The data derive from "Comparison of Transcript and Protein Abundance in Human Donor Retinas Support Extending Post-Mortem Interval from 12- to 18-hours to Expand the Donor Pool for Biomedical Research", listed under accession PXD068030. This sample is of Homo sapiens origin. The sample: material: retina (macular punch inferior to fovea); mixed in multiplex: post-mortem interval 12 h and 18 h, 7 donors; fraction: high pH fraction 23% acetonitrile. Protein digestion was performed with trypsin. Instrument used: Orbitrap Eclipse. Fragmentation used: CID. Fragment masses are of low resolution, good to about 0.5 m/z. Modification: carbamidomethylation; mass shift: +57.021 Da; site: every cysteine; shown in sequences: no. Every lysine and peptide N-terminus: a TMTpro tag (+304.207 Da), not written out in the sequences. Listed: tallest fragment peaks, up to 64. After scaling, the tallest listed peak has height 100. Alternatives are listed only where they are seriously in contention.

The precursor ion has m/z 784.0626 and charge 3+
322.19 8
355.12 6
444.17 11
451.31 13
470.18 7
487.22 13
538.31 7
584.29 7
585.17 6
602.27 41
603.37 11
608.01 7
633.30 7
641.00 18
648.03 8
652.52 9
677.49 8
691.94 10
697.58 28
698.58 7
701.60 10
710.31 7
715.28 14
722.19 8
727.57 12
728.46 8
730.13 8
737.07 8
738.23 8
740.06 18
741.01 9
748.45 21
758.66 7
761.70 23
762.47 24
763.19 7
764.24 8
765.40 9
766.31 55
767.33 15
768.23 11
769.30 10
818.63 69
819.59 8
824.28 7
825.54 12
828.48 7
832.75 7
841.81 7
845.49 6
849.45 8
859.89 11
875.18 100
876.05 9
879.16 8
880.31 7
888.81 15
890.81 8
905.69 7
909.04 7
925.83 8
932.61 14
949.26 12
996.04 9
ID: GYQGDPSSALLELLDPEQN
How sure: 0.90
Alternatives: none found
PTMs: only the fixed ones
Molecular formula: C96[13C]7H161N23[15N]2O37
Calculated monoisotopic mass: 2349.1661 Da
Precursor mass error: -0.0 ppm
Cleavages seen: 8 of 18
Protein match: Lon protease homolog, mitochondrial (LONP1, P36776)
Location: 598-616
Taxon: Homo sapiens
Specificity: one end was not made by the enzyme
Residues whose order the peaks leave open: G1-G4, P6-L10, P16-N19
Matched peaks: y4 at 487.22 | y5 at 602.27 | y6 at 715.28 | y7 at 828.48 | b4 at 710.31 | b5 at 825.54 | b10(2+) at 641.00 | b11(2+) at 697.58 | b13(2+) at 818.63 | b14(2+) at 875.18 | b15(2+) at 932.61 | y5 M+1 at 603.37